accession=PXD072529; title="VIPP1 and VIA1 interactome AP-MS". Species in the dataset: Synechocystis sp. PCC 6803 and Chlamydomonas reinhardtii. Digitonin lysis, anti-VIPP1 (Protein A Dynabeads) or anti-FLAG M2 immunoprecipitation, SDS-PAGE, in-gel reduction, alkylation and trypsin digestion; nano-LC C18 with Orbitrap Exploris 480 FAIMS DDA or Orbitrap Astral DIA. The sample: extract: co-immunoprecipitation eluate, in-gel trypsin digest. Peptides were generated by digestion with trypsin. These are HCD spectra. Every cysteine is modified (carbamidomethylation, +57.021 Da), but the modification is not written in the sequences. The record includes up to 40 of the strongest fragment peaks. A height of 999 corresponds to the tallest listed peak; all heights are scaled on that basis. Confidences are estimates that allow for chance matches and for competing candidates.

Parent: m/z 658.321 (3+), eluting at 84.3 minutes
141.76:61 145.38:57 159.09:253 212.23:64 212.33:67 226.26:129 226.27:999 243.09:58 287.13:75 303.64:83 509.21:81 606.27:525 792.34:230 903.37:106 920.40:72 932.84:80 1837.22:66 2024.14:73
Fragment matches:
509.21	y(4)
606.27	y(5)
303.64	y(5)^2
792.34	y(6)
920.40	y(7)
287.13	b(4)
903.37	y(7)-17
159.09	imm W
Proposed peptide: ASGALVDSPAAIQWPSSCR
Probability correct: 0.90
Not ruled out: -
Mods: only the fixed ones; Calculated mass: 1971.9473 Da; Intensity explained: 46%; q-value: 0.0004; Protein: Uncharacterized protein (CHLRE_03g165950v5, A8IFD3); Position in protein: 451-469; Taxon: Chlamydomonas reinhardtii; Observed mass: 1971.941 Da